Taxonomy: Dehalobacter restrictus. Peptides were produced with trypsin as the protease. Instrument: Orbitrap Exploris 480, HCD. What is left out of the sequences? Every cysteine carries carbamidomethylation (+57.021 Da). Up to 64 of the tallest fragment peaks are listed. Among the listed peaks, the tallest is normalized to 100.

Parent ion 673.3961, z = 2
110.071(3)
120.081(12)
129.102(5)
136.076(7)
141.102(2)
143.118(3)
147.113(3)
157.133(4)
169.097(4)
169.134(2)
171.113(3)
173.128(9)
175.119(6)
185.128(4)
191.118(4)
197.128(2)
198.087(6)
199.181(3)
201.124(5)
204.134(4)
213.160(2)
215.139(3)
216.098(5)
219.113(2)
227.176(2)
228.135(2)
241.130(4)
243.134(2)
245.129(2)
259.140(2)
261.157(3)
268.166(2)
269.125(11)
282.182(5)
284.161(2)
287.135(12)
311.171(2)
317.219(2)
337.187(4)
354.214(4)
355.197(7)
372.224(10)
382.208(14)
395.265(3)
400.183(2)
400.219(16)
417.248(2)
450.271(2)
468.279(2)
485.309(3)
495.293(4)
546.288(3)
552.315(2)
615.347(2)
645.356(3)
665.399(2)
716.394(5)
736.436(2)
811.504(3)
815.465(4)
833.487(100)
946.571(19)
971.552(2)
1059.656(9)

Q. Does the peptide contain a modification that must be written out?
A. None.

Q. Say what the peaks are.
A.
y1 +R	175.119
y4 +ITY	552.315
y5 +I	665.399
y6 +A	736.436
y7 +P	833.487
y7++	417.248
y8 +I	946.571
y9 +L	1059.656
b3 +GGT	216.098
b4 +A	287.135
b5 +L	400.219
b3-H2O	198.087
b4-H2O	269.125
b5-H2O	382.208
b6-H2O	495.293
a4	259.140
a5	372.224
internal PA-CO	141.102
internal AL-CO	157.133
internal PA	169.097
internal AL	185.128
internal IT-H2O	197.128
internal LI-CO	199.181
internal IT	215.139
internal LI	227.176
internal IPA	282.182
internal ALIP	395.265
imm Y	136.076

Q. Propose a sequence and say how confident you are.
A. GGTALIPAIITYR (almost certain)

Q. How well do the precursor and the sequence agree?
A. theoretical_mz=673.3955; error=+0.8 ppm.